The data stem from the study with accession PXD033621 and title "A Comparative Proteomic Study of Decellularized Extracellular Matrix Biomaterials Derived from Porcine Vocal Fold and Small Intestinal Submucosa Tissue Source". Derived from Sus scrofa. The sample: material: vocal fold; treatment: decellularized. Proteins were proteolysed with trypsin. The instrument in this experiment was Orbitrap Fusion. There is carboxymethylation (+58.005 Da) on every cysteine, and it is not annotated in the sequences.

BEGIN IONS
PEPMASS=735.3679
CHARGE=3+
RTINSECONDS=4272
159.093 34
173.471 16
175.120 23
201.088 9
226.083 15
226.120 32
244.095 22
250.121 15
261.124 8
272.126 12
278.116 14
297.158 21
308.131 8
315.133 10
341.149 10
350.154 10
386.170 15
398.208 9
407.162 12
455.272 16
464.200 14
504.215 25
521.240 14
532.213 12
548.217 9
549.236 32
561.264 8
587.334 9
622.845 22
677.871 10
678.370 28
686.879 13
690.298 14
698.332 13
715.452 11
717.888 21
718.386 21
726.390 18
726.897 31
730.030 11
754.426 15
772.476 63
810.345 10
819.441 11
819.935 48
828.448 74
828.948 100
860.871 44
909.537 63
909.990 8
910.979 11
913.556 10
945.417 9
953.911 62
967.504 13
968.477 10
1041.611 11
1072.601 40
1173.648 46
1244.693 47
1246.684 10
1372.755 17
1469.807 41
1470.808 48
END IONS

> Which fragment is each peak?
175.120 -> y1, 715.452 -> y6, 772.476 -> y7, 909.537 -> y8, 455.272 -> y8++, 1072.601 -> y9, 1173.648 -> y10, 587.334 -> y10++, 1244.693 -> y11, 622.845 -> y11++, 1372.755 -> y12, 686.879 -> y12++, 1469.807 -> y13, 828.448 -> y14++, 909.990 -> y15++, 272.126 -> b3, 386.170 -> b4, 549.236 -> b5, 677.871 -> y12-H2O++, 678.370 -> y12-NH3++, 726.390 -> y13-H2O++, 726.897 -> y13-NH3++, 819.441 -> y14-H2O++, 819.935 -> y14-NH3++, 532.213 -> b5-NH3, 521.240 -> a5, 201.088 -> int. AE, 226.083 -> int. EN-H2O, 226.120 -> int. PQ, 244.095 -> int. EN, 250.121 -> int. NY-CO, 278.116 -> int. NY, 297.158 -> int. PQA, 315.133 -> int. AEN, 350.154 -> int. YW, 398.208 -> int. PQAT, 407.162 -> int. ENY, 464.200 -> int. NYW, 698.332 -> int. PQATYH, 159.093 -> W immonium, 828.948 -> y14++ iso1, 1470.808 -> y13 iso1

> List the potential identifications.
AAENYWPQATYHGNVTLLR [firm, 99%]

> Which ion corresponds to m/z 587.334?
Ion: y10++. m/z: 587.334. Corresponds to the last 10 residues (TYHGNVTLLR), charge 2+.

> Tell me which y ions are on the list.
y1, y6, y7, y8, y9, y10, y11, y12, y13, y14 and y15.